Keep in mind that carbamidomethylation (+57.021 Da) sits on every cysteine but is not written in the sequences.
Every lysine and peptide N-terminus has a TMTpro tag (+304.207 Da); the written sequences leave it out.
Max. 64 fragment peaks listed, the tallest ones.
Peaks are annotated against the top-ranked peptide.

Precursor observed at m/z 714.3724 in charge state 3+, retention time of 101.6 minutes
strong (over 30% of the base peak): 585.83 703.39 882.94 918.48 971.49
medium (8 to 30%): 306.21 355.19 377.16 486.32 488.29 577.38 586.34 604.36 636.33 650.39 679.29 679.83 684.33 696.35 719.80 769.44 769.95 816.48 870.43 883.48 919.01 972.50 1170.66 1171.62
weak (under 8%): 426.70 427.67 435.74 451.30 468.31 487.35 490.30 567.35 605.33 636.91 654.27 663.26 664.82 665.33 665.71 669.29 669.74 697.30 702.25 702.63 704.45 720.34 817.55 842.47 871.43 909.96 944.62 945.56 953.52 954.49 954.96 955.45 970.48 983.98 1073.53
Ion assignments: 306.21 is y2; 377.16 is y3; 468.31 is b1; 486.32 is b5²⁺; 490.30 is y4; 585.83 is y10²⁺; 604.36 is y5; 605.33 is y5 isotope; 636.33 is y11²⁺; 654.27 is b8-H2O²⁺; 684.33 is b3; 703.39 is y6; 704.45 is y6 isotope; 719.80 is b9²⁺; 769.44 is b10²⁺; 816.48 is y7; 842.47 is a4; 870.43 is b4; 871.43 is b4 isotope; 882.94 is b12²⁺; 918.48 is b13²⁺; 944.62 is y8; 945.56 is y8 isotope; 953.52 is b5-H2O; 954.49 is b5-H2O isotope; 971.49 is b5; 972.50 is b5 isotope; 983.98 is b14²⁺; 1073.53 is y9; 1170.66 is y10; 1171.62 is y10 isotope
Proposed peptide: YDTWTPEQLVNLAMR - secure
Modified residues: only the fixed ones; Precursor mass error: +0.3 ppm; Matched intensity: 68%; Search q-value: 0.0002; Protein match: D-alanyl-D-alanine carboxypeptidase (KY5_2768c, A0A291Q8D9); Position in protein: 176-190; Species: Streptomyces formicae; Order taken from the database: D2-T3

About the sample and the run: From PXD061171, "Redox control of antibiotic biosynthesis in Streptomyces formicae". The sample material stems from Streptomyces formicae. The sample: material: whole-cell biomass; medium: SFM agar; time: 5 days growth. The protein sample was treated with trypsin for digestion. Recorded with CID fragmentation (instrument: Orbitrap Eclipse). Fragments were measured at unit resolution, so match them within 0.5 m/z.